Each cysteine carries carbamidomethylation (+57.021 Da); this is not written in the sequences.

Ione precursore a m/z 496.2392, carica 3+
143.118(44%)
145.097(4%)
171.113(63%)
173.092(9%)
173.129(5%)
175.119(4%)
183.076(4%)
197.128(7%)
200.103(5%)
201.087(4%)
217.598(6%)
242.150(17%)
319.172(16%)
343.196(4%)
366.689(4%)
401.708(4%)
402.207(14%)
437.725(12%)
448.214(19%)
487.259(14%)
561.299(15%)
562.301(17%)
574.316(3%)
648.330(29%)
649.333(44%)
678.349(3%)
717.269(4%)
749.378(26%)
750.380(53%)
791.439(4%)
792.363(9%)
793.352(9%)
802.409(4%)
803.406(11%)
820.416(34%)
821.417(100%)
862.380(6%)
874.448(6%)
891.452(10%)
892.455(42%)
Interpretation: GDDKDEGPVAEQVK, toss-up, 60% or another sequence or form, toss-up, 40%
Assigned peaks:
574.32	y5
717.27	b7
Likely co-fragmented peptide: VAATSIEGSR [z=2] - b2 171.11, y1 175.12, b3 242.15, y3 319.17, b4 343.20, y4 448.21, y5 561.30, y6 648.33, y7 749.38, y8 820.42, y9 891.45

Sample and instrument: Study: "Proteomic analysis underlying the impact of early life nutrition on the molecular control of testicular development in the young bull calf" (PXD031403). Taxon: Bos taurus. Sample conditions: material: testes parenchyma. Cleaved with trypsin. Recorded with HCD fragmentation (instrument: Q Exactive).